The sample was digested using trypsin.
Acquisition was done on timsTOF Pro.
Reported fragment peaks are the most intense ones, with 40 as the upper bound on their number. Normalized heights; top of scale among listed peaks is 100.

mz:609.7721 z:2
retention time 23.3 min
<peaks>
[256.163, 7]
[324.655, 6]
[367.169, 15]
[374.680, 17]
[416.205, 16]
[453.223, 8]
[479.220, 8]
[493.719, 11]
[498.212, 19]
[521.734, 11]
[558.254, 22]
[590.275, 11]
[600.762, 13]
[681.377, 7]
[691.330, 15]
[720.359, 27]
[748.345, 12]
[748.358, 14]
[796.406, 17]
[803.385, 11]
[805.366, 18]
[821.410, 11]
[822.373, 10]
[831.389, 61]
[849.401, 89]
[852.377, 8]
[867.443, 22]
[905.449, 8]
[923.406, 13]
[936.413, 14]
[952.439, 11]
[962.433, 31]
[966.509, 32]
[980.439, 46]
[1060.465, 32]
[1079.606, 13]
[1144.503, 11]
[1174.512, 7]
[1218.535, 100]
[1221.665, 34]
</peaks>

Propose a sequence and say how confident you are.
  TGHAMLHTMYG (confident, 99%)

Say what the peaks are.
y7 = 852.377, y8 = 923.406, y9 = 1060.465, b4 = 367.169, b5 = 498.212, b7 = 748.358, b7 2+ = 374.680, b8 = 849.401, b9 = 980.439, y9-H2O 2+ = 521.734, b8-H2O = 831.389, b8-H2O 2+ = 416.205, b9-H2O = 962.433, a7 = 720.359, a8 = 821.410, a9 = 952.439, precursor-H2O 2+ = 600.762, precursor = 1218.535

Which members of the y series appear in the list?
y7, y8 and y9.

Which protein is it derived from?
Succinate dehydrogenase flavoprotein subunit (CCNA_03642, A0A0H3CCQ9), residues 144 to 154.

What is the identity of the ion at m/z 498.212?
m/z 498.212 corresponds to b5, i.e. the first 5 residues (TGHAM), charge 1+.